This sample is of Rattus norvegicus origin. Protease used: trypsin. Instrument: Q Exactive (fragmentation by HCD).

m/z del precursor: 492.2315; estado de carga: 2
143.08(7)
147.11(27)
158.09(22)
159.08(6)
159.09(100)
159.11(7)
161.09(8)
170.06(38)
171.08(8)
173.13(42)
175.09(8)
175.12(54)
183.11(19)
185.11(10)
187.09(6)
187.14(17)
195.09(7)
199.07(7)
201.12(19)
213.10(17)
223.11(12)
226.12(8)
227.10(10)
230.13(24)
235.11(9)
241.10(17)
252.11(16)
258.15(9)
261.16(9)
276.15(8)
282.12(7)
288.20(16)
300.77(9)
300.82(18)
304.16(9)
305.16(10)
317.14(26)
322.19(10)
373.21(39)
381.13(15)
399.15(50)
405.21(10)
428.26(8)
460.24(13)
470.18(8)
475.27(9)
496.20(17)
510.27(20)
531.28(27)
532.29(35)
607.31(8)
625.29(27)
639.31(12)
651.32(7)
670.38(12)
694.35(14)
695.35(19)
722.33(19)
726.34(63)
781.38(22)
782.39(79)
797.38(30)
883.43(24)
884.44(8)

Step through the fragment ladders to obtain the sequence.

The 2+ precursor at m/z 492.2315 corresponds to a neutral mass of 982.448 Da.

y-ion ladder, read starting at the C-terminus, from H2O plus a proton (19.018):
y1 175.12: +156.10 = R
y ion 510.27: +335.15 = a stretch that the mass alone does not identify
y ion 639.31: +129.04 = E
y ion 726.34: +87.03 = S
y ion 797.38: +71.04 = A
Subtract the last y ion from the whole peptide (MH+): 186.08 = W

These singly charged ions give only part of the sequence: WASE[335.15 Da]R.

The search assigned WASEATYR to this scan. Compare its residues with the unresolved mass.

335.15 = ATY (calculated 335.148)
Whole peptide: calculated 982.451 Da, measured 982.448.

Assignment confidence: 0.99
Marked peaks:
m/z 158.09: y1-NH3
m/z 159.09: immonium W
m/z 175.12: y1
m/z 230.13: a2
m/z 510.27: y4
m/z 639.31: y5
m/z 726.34: y6
m/z 797.38: y7
Further peaks fit a co-eluting peptide: HNM(+15.99)PPC(+57.02)DFSPEK [z=3] - y1 147.11, b2 252.11, y2 276.15, y3 373.21, b3 399.15, y4 460.24, b4 496.20, y5 607.31, y6 722.33